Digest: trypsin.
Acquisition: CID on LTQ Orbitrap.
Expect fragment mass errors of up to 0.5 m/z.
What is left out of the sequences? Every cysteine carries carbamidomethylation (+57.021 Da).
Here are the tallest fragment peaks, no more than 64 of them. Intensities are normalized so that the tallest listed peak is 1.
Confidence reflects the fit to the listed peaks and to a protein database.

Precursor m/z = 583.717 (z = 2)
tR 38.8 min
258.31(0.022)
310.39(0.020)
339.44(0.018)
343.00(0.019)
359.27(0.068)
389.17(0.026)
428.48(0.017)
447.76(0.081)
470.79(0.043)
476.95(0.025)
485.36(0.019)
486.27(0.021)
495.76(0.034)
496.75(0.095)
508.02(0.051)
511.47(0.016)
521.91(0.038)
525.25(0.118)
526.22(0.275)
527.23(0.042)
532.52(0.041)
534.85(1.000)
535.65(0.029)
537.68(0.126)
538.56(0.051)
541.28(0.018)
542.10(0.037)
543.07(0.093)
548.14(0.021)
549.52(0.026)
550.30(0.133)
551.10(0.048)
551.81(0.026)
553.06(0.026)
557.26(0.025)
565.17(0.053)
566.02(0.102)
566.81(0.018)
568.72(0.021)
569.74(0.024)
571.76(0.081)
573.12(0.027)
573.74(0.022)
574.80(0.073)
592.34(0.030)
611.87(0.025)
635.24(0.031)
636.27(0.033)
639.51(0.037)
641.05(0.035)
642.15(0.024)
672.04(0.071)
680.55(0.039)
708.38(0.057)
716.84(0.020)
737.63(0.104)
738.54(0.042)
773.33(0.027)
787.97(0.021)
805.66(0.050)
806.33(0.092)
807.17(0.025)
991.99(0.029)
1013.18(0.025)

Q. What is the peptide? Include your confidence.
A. SSWS[Phospho]LS[Phospho]PSR (95%)

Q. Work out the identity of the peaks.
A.
* 359.27 = y3
* 447.76 = y7-H3PO4^2
* 496.75 = y7^2
* 526.22 = y4
* 527.23 = y4 iso1
* 534.85 = parent-H3PO4^2
* 541.28 = y5-H3PO4
* 543.07 = b5-H3PO4
* 708.38 = y6-H3PO4
* 806.33 = y6

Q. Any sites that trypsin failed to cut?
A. Count: 0.

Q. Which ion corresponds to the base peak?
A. Identity of m/z 534.85: parent-H3PO4^2 - the whole peptide after loss of phosphoric acid.

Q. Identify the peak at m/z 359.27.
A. The m/z 359.27 peak is y3, meaning the last 3 residues (PSR), charge 1+.

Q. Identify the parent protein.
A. CLK4-associating serine/arginine rich protein (Clasrp, Q8CFC7), residues 490 to 498.